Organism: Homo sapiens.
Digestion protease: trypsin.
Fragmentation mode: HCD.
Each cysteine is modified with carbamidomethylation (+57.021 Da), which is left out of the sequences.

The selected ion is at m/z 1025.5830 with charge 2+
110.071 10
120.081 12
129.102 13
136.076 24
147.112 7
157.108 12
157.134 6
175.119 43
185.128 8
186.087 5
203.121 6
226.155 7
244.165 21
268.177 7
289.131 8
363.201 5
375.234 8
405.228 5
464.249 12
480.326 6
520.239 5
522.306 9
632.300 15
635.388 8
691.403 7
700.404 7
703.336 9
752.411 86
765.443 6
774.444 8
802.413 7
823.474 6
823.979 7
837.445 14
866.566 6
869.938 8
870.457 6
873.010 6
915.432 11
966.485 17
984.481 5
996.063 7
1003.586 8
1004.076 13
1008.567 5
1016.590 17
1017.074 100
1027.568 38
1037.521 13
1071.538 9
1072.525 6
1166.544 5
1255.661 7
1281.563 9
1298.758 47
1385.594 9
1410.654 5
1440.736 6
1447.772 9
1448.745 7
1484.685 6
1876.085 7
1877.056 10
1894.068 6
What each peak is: y1 (175.119), y3 (405.228), y6 (752.411), y9 (1071.538), y11 (1255.661), y13 (1440.736), y17 (1894.068), b8 (866.566), b12 (1298.758), b13++ (700.404), b15++ (823.474), b16++ (873.010), b17 (1876.085), y1-H2O (157.108), y2-NH3 (289.131), y17-NH3 (1877.056), b2-NH3 (268.177), b4-NH3 (480.326), b13-H2O++ (691.403), precursor-H2O++ (1016.590), precursor-NH3++ (1017.074), int. AL-CO (157.134), int. AL (185.128), int. NA (186.087), imm. F (120.081), b15++ iso1 (823.979)
Best match: RKLVINAALGFDTFVVMR
Reliability: 0.99
Lower-ranked matches: none
Elemental formula: C94H156N26O23S
Precursor error: -2.1 ppm
Backbone bonds with an ion: 10 of 17
Precursor neutral mass: 2049.151 Da